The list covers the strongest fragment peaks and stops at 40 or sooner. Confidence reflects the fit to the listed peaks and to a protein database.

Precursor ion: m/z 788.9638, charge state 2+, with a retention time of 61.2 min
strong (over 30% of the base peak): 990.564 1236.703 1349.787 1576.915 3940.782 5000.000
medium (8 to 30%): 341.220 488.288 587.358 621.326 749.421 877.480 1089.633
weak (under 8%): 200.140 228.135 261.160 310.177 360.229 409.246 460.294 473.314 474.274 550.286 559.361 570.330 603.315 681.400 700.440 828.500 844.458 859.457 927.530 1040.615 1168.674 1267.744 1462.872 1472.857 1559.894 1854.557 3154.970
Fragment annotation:
1576.915 precursor
1349.787 y11
990.564 y8
1236.703 y10
1089.633 y9
621.326 y5
341.220 b3
877.480 y7
488.288 b4
749.421 y6
587.358 b5
228.135 b2
310.177 y2
700.440 b6
1462.872 y12
360.229 internal LFV
559.361 a5
1267.744 b11
409.246 y3
261.160 internal LF
603.315 y5-18
570.330 b5-17
1168.674 b10
460.294 a4
200.140 a2
473.314 internal ILFV
828.500 b7
Ranked matches:
#1 NILFVIQKPDVYK, near certain
Theoretical neutral mass: 1575.9025 Da | Bond coverage: 10 of 12 | Neutral mass: 1575.913 Da | Residues whose order the peaks leave open: P9-D10, Y12-K13

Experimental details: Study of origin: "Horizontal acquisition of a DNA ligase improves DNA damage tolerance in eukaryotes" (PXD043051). Source organism: Adineta vaga. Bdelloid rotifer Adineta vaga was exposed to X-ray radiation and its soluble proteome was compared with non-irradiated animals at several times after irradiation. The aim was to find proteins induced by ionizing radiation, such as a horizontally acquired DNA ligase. Sample details: material: whole animal soluble protein extract. Proteins were digested with trypsin. Run on timsTOF Pro.